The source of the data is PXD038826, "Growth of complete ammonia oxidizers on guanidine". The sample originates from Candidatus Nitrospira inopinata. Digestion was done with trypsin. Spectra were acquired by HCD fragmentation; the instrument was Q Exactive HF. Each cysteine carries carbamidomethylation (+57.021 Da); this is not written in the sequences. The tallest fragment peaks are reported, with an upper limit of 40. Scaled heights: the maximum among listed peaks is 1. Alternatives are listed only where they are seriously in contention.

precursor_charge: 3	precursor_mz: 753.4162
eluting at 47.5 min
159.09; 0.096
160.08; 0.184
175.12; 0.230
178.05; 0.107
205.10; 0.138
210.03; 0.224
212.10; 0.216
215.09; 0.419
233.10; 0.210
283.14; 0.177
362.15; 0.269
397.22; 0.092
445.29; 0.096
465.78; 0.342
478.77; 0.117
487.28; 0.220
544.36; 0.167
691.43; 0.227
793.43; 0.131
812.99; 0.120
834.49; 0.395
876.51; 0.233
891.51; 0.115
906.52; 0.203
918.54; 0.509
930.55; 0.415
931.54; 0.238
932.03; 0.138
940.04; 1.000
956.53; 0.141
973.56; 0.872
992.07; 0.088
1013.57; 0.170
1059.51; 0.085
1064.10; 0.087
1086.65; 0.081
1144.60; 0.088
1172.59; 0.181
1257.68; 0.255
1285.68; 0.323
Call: MTFPNPNRTLLPGQFVK(+43.01)VR
Confidence: highly likely
PTMs: carbamylation on K17 | Elemental formula: C102H164N30O26S | Calculated mass: 2257.2154 Da | Observed mass: 2257.227 Da | Order not fixed by the main ion series: P6-T9, G13-Q14, K17-V18
Peaks accounted for:
y16++ 940.04
y8 973.56
b2-H2O 215.09
y14++ 834.49
b11 1285.68
b3-H2O 362.15
a11 1257.68
y7 876.51
y1 175.12
y5 691.43
y8++ 487.28
int PN 212.10
b2 233.10
b10 1172.59
int PGQ 283.14
y17++ 1013.57
y4 544.36
y8-NH3 956.53
a2 205.10
y8-NH3++ 478.77
y15++ 891.51
y3 445.29
a10 1144.60
y18++ 1064.10
b9 1059.51
y9 1086.65